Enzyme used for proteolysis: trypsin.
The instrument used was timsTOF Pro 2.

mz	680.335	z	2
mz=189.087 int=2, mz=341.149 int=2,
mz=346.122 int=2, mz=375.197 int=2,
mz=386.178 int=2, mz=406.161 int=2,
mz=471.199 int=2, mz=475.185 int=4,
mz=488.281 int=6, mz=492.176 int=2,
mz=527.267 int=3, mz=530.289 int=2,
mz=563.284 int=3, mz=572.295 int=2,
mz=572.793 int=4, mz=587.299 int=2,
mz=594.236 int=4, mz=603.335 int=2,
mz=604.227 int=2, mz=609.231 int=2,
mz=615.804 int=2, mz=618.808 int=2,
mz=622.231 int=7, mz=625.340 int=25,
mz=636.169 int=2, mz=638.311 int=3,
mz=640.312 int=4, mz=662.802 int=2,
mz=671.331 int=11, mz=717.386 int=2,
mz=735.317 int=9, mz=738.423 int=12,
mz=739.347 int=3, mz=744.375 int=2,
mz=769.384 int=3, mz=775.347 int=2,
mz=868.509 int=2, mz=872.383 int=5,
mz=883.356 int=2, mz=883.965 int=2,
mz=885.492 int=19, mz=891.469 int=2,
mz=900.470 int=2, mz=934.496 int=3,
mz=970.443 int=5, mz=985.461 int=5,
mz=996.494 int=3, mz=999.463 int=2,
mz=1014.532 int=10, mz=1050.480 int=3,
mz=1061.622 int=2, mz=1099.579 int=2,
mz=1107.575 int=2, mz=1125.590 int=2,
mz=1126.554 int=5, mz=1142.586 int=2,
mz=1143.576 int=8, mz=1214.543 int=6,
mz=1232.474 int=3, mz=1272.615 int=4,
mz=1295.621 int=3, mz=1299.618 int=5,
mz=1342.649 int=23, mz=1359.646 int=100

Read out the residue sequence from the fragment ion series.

The precursor ion at m/z 680.335 carries charge 2+, so its neutral mass is 1358.655 Da.

y series | from C-terminus | start H2O + H+ (19.018):
y 375.197: +356.179 = an unread stretch
y 488.281: +113.084 = L/I
y 625.340: +137.059 = H
y 738.423: +113.083 = L/I
y 885.492: +147.069 = F
y 1014.532: +129.040 = E
y 1143.576: +129.044 = E
y 1272.615: +129.039 = E
From the last y ion up to MH+: 87.05 = S

The b series is read from the N-terminus and starts from a proton (1.007):
b 346.122: +345.115 = an unread stretch
b 622.231: +276.109 = possibly E + F
b 735.317: +113.086 = L/I
b 872.383: +137.066 = H
b 985.461: +113.078 = L/I
Step from the last b ion to MH+ less water: 356.19 = an unread stretch

What the steps support is SEEEFLHL[gap 356.179]; they leave the rest open. Read L as L or I.

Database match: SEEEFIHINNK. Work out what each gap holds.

356.179 Da is NNK, whose residues add up to 356.181.
Its calculated mass is 1358.647 Da, and the precursor gives 1358.655.

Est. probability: 99%
Marked peaks:
1359.646  prec
625.340  y_5
885.492  y_7
738.423  y_6
1014.532  y_8
735.317  b_6
1143.576  y_9
622.231  b_5
488.281  y_4
1126.554  y_9-NH3
872.383  b_7
985.461  b_8
594.236  a_5
1272.615  y_10
563.284  y_9-H2O++
572.295  y_9++
346.122  b_3
406.161  internal EEF
375.197  y_3
189.087  a_2
604.227  b_5-H2O